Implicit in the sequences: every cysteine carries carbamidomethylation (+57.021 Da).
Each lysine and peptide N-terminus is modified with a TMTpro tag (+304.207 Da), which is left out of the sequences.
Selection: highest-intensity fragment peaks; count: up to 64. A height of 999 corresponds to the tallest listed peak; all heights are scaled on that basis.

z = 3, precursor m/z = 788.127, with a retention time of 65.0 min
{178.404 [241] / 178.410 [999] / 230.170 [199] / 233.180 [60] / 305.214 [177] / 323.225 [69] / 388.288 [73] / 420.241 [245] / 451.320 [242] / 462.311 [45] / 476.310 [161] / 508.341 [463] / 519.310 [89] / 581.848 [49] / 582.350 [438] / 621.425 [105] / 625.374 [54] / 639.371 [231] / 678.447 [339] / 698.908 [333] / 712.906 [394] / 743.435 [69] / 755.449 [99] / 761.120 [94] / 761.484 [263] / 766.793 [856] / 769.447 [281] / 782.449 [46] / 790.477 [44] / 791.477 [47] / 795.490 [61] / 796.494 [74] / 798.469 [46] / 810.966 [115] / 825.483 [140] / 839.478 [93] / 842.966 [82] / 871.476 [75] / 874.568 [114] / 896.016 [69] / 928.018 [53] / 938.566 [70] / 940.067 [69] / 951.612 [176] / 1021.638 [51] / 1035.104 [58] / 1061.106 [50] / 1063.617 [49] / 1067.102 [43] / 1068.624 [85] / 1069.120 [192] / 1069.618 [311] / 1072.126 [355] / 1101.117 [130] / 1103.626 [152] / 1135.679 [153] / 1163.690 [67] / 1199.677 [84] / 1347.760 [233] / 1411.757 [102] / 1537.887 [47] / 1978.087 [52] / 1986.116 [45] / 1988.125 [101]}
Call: DVKPDNFLM[+15.9949]GLGK [99%]
Formula: C88[13C]21H179N19[15N]6O29S
Monoisotopic mass: 2361.3548 Da
Observed mass: 2361.359 Da
Residues the ladder does not order: P4-D5
Peak identities:
m/z 451.32: y1
m/z 508.34: y2
m/z 621.43: y3
m/z 678.45: y4
m/z 825.48: y5
m/z 938.57: y6
m/z 1199.68: y8
m/z 1411.76: y10
m/z 420.24: b1
m/z 519.31: b2
m/z 951.61: b3
m/z 476.31: b3^2
m/z 1163.69: b5
m/z 582.35: b5^2
m/z 639.37: b6^2
m/z 712.91: b7^2
m/z 1537.89: b8
m/z 769.45: b8^2
m/z 842.97: b9^2
m/z 871.48: b10^2
m/z 928.02: b11^2
m/z 761.48: y5-CH4SO
m/z 874.57: y6-CH4SO
m/z 1021.64: y7-CH4SO
m/z 1135.68: y8-CH4SO
m/z 1347.76: y10-CH4SO
m/z 766.79: parent-CH4SO^3
m/z 782.45: parent-NH3^3
m/z 305.21: intact tag

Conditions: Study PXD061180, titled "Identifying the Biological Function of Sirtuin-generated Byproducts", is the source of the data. Species of origin: Homo sapiens. Recorded for this sample: strain: HCT116; material: cell lysate; extract: soluble fraction after 48-58 °C heat gradient; multiplexed treatments: water control, O-acetyl-ADP-ribose, ADP-ribose, nicotinamide, NAD, AMP (1 mM each). Enzyme used for proteolysis: trypsin. Measured on Orbitrap Fusion Lumos (HCD).